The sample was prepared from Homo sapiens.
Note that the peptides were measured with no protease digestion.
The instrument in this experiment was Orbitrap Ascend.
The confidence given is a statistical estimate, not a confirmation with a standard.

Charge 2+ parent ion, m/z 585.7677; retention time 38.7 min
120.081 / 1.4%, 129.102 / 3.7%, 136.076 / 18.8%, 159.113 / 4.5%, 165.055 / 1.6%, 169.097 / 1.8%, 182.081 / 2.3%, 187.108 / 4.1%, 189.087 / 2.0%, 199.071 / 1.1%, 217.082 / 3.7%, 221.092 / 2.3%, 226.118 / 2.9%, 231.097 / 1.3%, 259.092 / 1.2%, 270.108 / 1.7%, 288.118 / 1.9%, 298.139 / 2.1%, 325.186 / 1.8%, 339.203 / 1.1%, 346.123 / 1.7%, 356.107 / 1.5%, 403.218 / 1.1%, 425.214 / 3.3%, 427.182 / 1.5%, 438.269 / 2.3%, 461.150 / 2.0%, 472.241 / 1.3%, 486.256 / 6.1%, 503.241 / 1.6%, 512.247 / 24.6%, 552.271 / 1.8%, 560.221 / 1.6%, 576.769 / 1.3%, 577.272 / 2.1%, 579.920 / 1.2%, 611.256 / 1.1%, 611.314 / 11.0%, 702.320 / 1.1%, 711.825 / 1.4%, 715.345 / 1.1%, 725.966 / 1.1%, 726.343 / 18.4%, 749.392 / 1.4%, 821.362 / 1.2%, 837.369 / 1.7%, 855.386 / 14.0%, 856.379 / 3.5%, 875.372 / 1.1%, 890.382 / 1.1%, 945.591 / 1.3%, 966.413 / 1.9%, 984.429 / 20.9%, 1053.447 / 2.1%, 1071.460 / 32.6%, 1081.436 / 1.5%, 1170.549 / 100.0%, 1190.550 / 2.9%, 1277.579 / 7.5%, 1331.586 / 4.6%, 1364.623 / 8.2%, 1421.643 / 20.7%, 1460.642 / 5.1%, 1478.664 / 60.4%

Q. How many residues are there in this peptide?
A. Residue count: 10.

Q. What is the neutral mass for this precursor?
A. 1169.521 Da, the result of (m/z minus 1.00728) times 2.

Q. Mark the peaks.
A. 182.08 is y1 | 425.21 is y3 | 512.25 is y4 | 611.31 is y5 | 726.34 is y6 | 855.39 is y7 | 984.43 is y8 | 1071.46 is y9 | 187.11 is b2 | 560.22 is b5 | 837.37 is y7-18 | 966.41 is y8-18 | 1053.45 is y9-18 | 169.10 is b2-18 | 298.14 is b3-18 | 427.18 is b4-18 | 159.11 is a2 | 576.77 is precursor-18^2 | 346.12 is int SEE | 461.15 is int SEED | 136.08 is imm. Y

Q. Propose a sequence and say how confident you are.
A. VSEEDVSSRY
Confidence: 99%
Also possible: n/a